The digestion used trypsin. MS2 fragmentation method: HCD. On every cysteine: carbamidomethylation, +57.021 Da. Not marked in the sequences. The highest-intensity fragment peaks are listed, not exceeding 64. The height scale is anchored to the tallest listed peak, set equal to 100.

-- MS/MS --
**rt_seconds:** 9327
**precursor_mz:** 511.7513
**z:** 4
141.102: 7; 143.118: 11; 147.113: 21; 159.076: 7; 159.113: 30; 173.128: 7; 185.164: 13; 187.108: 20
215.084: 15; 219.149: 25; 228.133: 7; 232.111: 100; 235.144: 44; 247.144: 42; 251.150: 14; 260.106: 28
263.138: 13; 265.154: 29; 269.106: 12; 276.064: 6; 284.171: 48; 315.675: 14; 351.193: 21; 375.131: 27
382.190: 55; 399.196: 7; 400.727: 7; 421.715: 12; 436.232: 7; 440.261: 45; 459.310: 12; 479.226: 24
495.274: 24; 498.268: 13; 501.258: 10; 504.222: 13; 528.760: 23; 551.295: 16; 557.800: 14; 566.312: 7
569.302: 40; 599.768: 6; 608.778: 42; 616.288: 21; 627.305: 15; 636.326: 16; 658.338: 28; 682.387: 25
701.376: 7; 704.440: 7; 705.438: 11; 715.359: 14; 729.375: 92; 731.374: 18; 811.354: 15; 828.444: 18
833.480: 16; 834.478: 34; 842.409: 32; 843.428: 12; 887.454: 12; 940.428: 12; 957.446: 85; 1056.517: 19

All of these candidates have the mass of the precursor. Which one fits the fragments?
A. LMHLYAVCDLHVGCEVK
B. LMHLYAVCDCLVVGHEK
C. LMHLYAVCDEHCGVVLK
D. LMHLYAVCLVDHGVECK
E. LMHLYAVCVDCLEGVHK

Select E (LMHLYAVCVDCLEGVHK). Counting the matched b and y ions gives 9 for A, 10 for B, 9 for C, 9 for D and 17 for E.

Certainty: near certain
Assigned peaks: 147.113 y1 | 284.171 y2 | 440.261 y4 | 569.302 y5 | 682.387 y6 | 228.133 y6^3+ | 421.715 y7^2+ | 957.446 y8 | 479.226 y8^2+ | 1056.517 y9 | 528.760 y9^2+ | 608.778 y10^2+ | 382.190 b3 | 495.274 b4 | 658.338 b5 | 729.375 b6 | 828.444 b7 | 551.295 y5-18 | 599.768 y10-18^2+ | 701.376 a6 | 232.111 internal VC-28 | 251.150 internal HL | 260.106 internal VC | 269.106 internal MH | 276.064 internal DC | 375.131 internal CVD